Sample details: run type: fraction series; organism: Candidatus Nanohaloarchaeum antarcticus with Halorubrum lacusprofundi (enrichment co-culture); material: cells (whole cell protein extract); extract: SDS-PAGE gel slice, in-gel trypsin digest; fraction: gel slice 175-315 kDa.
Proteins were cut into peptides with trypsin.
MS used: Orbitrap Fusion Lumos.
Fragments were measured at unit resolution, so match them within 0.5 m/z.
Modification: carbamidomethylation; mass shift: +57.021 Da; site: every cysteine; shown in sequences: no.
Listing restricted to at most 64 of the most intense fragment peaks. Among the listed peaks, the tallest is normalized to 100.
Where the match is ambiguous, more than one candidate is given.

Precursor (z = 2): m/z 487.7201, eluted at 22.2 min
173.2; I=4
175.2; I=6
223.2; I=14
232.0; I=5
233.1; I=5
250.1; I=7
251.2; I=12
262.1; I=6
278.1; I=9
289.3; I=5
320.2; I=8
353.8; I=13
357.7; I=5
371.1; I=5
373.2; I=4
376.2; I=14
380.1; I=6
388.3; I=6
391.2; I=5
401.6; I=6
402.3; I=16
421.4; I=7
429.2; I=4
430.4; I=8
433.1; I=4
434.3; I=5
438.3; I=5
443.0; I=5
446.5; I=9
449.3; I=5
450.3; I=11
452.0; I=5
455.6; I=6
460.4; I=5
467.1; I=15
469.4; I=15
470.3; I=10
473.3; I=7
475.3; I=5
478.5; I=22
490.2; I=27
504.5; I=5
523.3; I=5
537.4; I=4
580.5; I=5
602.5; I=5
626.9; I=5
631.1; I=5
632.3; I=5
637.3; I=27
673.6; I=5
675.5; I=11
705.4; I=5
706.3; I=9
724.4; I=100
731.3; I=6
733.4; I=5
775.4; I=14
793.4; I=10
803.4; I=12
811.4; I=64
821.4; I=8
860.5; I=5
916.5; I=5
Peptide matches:
1) YSSFNSGGR (prob. 99%)
Mods: none; Chemical formula: C41H59N13O15; Monoisotopic mass: 973.4254 Da; Explained intensity: 47%
Fragment matches:
y1: 175.2
y3: 289.3
y4: 376.2
y5: 490.2
y6: 637.3
y7: 724.4
y8: 811.4
b2: 251.2
y7-H2O: 706.3
y7-H2O++: 353.8
y8-H2O: 793.4
b2-H2O: 233.1
b3-H2O: 320.2
a2: 223.2